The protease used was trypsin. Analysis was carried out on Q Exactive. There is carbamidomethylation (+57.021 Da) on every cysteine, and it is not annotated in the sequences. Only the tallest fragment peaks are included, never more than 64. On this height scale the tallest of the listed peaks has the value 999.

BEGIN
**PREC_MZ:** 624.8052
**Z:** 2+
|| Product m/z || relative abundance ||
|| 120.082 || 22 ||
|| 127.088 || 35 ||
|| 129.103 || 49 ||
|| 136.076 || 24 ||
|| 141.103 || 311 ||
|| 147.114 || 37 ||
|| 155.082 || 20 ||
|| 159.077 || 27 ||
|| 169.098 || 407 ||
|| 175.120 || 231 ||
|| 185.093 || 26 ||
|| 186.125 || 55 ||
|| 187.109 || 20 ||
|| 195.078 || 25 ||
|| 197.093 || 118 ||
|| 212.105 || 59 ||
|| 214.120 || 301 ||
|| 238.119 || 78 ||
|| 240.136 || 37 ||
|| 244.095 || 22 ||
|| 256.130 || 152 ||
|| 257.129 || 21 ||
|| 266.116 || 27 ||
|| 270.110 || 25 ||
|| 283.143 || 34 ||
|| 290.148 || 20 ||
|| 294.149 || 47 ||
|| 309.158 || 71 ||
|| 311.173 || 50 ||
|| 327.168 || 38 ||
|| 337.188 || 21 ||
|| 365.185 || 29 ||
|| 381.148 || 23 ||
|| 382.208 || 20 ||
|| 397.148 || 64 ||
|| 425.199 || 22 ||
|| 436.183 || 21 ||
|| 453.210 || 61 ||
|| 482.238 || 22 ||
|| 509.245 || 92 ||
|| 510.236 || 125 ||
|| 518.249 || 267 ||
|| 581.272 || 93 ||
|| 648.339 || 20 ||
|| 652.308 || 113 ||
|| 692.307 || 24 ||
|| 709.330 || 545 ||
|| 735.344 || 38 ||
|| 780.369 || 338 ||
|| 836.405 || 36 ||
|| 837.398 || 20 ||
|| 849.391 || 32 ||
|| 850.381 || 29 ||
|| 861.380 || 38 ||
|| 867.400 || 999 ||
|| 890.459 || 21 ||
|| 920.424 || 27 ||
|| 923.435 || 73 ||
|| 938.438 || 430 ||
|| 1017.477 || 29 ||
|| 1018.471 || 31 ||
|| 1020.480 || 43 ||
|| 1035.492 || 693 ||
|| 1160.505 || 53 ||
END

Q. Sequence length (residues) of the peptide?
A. It contains 12 residues.

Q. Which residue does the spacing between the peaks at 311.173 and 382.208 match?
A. Delta = 71.035; match: alanine (A) (residue mass 71.037).

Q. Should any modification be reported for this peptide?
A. No, nothing to report.

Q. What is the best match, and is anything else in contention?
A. VNPASAGAQYDR (almost certain, 99%)

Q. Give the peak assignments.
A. 867.400 is y8; 1035.492 is y10; 709.330 is y6; 938.438 is y9; 169.098 is int. PA; 780.369 is y7; 141.103 is int. PA-CO; 214.120 is b2; 518.249 is y10++; 175.120 is y1; 256.130 is int. PAS; 197.093 is b2-NH3; 652.308 is y5; 581.272 is y4; 509.245 is y10-H2O++; 238.119 is int. PAS-H2O; 453.210 is y3; 212.105 is int. NP; 186.125 is a2; 311.173 is b3; 294.149 is b3-NH3; 327.168 is int. PASA; 283.143 is int. NPA; 849.391 is y8-H2O; 1018.471 is y10-NH3; 1017.477 is y10-H2O; 850.381 is y8-NH3; 365.185 is b4-NH3; 159.077 is int. AS; 920.424 is y9-H2O; 136.076 is imm Y; 692.307 is y6-NH3; 425.199 is y8-H2O++; 436.183 is y3-NH3; 382.208 is b4; 290.148 is y2